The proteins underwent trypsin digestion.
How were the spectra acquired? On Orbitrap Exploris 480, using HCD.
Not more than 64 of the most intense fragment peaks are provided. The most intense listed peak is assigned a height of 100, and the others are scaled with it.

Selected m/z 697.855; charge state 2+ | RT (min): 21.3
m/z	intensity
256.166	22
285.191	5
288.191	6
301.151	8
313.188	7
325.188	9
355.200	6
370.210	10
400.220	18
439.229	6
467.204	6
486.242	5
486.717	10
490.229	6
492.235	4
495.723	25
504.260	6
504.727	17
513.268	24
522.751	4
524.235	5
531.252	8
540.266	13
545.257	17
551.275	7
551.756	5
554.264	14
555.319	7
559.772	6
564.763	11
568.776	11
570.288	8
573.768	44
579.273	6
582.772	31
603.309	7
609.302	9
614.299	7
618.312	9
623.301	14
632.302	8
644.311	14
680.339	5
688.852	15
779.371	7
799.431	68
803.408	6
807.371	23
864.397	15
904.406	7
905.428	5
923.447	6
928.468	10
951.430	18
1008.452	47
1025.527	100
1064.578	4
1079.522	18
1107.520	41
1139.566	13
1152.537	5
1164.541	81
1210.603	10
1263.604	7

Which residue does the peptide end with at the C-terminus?
Residue: leucine or isoleucine (L/I).

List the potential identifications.
GRGGGTGTYGSGVGVL (confident)

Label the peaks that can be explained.
256.166 [int(VGV)] | 288.191 [y3] | 301.151 [int(GSGV)] | 313.188 [int(GVGV)] | 486.242 [b6] | 495.723 [b12-H2O 2+] | 504.727 [b12 2+] | 545.257 [b13-H2O 2+] | 554.264 [b13 2+] | 573.768 [b14-H2O 2+] | 582.772 [b14 2+] | 623.301 [b15-H2O 2+] | 632.302 [b15 2+] | 644.311 [b8] | 688.852 [p-H2O 2+] | 807.371 [b9] | 864.397 [b10] | 951.430 [b11] | 1008.452 [b12] | 1079.522 [a13] | 1107.520 [b13] | 1164.541 [b14] | 1263.604 [b15]